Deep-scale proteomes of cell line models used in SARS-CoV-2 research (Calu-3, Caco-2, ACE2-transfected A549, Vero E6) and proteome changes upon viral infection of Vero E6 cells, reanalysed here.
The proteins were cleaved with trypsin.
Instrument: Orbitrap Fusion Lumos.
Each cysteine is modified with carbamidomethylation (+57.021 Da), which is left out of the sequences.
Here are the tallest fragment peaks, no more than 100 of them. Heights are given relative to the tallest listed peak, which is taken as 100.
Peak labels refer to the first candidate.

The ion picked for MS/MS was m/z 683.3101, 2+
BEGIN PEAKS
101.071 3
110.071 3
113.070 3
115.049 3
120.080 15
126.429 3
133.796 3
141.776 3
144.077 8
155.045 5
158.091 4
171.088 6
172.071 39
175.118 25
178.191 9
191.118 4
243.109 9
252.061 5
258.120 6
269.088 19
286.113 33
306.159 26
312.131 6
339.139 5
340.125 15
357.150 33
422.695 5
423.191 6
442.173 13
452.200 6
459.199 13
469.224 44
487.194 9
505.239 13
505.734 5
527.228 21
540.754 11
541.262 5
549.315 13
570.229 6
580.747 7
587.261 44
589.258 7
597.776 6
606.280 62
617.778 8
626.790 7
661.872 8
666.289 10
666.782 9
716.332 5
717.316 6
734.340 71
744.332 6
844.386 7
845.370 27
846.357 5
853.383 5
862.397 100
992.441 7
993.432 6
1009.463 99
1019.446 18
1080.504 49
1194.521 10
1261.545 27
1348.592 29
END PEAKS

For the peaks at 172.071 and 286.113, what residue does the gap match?
Gap of 114.042 observed, consistent with residue mass 114.043 for asparagine (N).

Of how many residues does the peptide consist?
11 residues long.

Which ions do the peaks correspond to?
175.118 is y(1) +R | 306.159 is y(2) +M | 469.224 is y(3) +Y | 606.280 is y(4) +H | 734.340 is y(5) +Q | 862.397 is y(6) +Q | 1009.463 is y(7) +F | 505.239 is y(7)++ | 1080.504 is y(8) +A | 540.754 is y(8)++ | 597.776 is y(9)++ +N | 172.071 is b(2) +NG | 286.113 is b(3) +N | 357.150 is b(4) +A | 158.091 is y(1)-NH3 | 452.200 is y(3)-NH3 | 589.258 is y(4)-NH3 | 717.316 is y(5)-NH3 | 845.370 is y(6)-NH3 | 423.191 is y(6)-NH3++ | 992.441 is y(7)-NH3 | 617.778 is y(10)-NH3++ | 155.045 is b(2)-NH3 | 269.088 is b(3)-NH3 | 339.139 is b(4)-H2O | 340.125 is b(4)-NH3 | 487.194 is b(5)-NH3 | 144.077 is a(2) | 258.120 is a(3) | 243.109 is GNA internal | 101.071 is immonium Q | 110.071 is immonium H | 120.080 is immonium F

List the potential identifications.
NGNAFQQHYMR
Estimated confidence: very high
Alternatives: none found

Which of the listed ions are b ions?
b2, b3 and b4.

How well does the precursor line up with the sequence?
The calculated value is m/z 683.3095, and the resulting error is +0.9 ppm.

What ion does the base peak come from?
The peak at m/z 862.397 belongs to y(6), i.e. the last 6 residues (QQHYMR), charge 1+.

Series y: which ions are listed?
y1, y2, y3, y4, y5, y6, y7, y8 and y9.